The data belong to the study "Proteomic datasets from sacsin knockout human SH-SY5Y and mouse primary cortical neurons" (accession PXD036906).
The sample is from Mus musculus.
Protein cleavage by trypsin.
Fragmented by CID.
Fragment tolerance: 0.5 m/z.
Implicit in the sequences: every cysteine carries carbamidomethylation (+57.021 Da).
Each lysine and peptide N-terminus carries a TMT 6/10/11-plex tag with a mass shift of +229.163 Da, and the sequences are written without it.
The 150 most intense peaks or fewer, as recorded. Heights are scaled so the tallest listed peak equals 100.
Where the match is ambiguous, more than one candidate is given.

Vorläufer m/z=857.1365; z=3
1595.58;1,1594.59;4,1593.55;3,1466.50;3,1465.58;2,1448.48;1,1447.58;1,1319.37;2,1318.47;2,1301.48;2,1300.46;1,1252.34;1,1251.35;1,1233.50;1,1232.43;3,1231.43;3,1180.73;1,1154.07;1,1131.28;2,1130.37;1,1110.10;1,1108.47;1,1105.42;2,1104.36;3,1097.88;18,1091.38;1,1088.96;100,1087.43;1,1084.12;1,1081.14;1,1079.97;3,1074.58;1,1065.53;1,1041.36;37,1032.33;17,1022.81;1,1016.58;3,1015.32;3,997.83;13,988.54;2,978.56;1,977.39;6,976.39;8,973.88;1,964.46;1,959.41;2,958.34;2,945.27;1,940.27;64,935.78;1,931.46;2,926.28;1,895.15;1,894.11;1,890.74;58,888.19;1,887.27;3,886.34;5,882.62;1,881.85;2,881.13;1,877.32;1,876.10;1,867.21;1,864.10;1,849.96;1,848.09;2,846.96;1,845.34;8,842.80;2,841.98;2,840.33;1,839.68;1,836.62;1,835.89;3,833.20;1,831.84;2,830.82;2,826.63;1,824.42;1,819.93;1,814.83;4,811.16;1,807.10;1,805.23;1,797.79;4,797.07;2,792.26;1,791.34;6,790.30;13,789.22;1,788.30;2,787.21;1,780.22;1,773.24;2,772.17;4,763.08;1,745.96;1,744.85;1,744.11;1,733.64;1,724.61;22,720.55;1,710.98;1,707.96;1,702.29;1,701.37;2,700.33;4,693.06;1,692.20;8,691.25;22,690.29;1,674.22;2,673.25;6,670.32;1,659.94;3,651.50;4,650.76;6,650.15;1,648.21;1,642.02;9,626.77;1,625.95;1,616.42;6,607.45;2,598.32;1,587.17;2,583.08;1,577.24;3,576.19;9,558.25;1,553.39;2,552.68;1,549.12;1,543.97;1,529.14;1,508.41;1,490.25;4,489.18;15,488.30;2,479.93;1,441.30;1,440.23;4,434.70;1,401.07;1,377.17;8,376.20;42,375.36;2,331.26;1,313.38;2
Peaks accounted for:
376.20  y1 +K
489.18  y2 +L
576.19  y3 +S
691.25  y4 +D
790.30  y5 +V
976.39  y6 +W
1104.36  y7 +Q
440.23  b2 +PI
700.33  b4 +FL
886.34  b6 +SV
1015.32  b7 +E
1231.43  b9 +DT
616.42  b9^2
1318.47  b10 +S
659.94  b10^2
1465.58  b11 +F
1593.55  b12 +Q
890.74  b13^2 +W
940.27  b14^2 +V
997.83  b15^2 +D
1041.36  b16^2 +S
1097.88  b17^2 +L
673.25  y4-H2O
958.34  y6-H2O
650.76  b10-H2O^2
724.61  b11-H2O^2 or b11-NH3^2
1032.33  b16-H2O^2 or b16-NH3^2
1088.96  b17-H2O^2 or b17-NH3^2
377.17  y1+i
441.30  b2+i
490.25  y2+i
577.24  y3+i
692.20  y4+i
701.37  b4+i
791.34  y5+i
887.27  b6+i
959.41  y6-H2O+i
977.39  y6+i
1105.42  y7+i
1319.37  b10+i
Sequences that fit:
#1 PIFLSVEDTSFQWVDSLK, probability 0.99
Calculated monoisotopic mass: 2568.3881 Da; Precursor error: -0.2 ppm; Intensity explained: 77%; Bonds covered: 13 of 17; Protein's organism: Mus musculus; Precursor neutral mass: 2568.388 Da; Order taken from the database: P1-I2, F3-L4, S5-V6, D8-T9